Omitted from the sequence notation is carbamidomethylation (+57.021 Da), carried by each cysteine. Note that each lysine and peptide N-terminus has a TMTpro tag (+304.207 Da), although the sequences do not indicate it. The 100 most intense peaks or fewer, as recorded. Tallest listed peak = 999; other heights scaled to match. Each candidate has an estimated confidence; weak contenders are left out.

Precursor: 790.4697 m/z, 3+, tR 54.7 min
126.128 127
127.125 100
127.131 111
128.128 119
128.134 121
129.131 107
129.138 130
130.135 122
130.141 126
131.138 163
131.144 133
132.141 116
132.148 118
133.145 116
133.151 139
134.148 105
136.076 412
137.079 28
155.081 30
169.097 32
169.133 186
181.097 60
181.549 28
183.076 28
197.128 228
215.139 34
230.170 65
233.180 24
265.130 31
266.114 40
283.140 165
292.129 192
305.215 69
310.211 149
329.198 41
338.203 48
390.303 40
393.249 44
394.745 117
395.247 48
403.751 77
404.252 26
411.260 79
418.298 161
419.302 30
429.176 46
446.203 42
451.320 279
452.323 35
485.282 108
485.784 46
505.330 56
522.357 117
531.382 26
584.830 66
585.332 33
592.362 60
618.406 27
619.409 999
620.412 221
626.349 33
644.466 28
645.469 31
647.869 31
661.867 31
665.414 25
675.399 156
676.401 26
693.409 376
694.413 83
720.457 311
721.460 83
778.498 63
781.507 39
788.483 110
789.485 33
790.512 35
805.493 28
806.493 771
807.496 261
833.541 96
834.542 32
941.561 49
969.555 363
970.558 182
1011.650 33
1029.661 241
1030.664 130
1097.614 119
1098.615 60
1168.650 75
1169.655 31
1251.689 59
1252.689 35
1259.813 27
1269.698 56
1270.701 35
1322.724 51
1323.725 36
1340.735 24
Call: ISSTLYQATAPVLTPAK 0.99
PTMs: only the fixed ones | Theoretical neutral mass: 2368.3863 Da | Mass error: +0.4 ppm | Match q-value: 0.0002 | Taxon: Mus musculus | Neutral mass: 2368.387 Da | Order not shown by the fragments: P11-V12
Interpreted peaks: y1 +K (451.320) | y2 +A (522.357) | y3 +P (619.409) | y3++ (310.211) | y4 +T (720.457) | y5 +L (833.541) | y7 +PV (1029.661) | b1 +I (418.298) | b2 +S (505.330) | b3 +S (592.362) | b4 +T (693.409) | b5 +L (806.493) | b6 +Y (969.555) | b7 +Q (1097.614) | b8 +A (1168.650) | b9 +T (1269.698) | b10 +A (1340.735) | y7-H2O (1011.650) | b4-H2O (675.399) | b5-H2O (788.483) | b9-H2O (1251.689) | b10-H2O (1322.724) | a1 (390.303) | a4 (665.414) | a5 (778.498) | a6 (941.561) | int AP (169.097) | int PV-CO (169.133) | int PV (197.128) | int TL (215.139) | int YQ (292.129) | int PVLT (411.260) | immonium Y (136.076) | whole tag (305.215) | reporter ion (126.128) | reporter ion (127.125) | reporter ion (127.131) | reporter ion (128.128) | reporter ion (128.134) | reporter ion (129.131) | reporter ion (129.138) | reporter ion (130.135) | reporter ion (130.141) | reporter ion (131.138) | reporter ion (131.144) | reporter ion (132.141) | reporter ion (132.148) | reporter ion (133.145) | reporter ion (133.151) | reporter ion (134.148) | immonium Y 13C (137.079) | b1 13C (419.302) | y1 13C (452.323) | y3 13C (620.412) | b4-H2O 13C (676.401) | b4 13C (694.413) | y4 13C (721.460) | b5-H2O 13C (789.485) | b5 13C (807.496) | y5 13C (834.542) | b6 13C (970.558) | y7 13C (1030.664) | b7 13C (1098.615) | b8 13C (1169.655) | b9-H2O 13C (1252.689) | b9 13C (1270.701) | b10-H2O 13C (1323.725)

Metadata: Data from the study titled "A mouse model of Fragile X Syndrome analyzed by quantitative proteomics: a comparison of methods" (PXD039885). This one is from Mus musculus. The sample: material: cerebellum; tmt mix: wild type and Fmr1 knockout. Proteins were subjected to digestion with trypsin. How were the spectra acquired? On Orbitrap Eclipse, using HCD.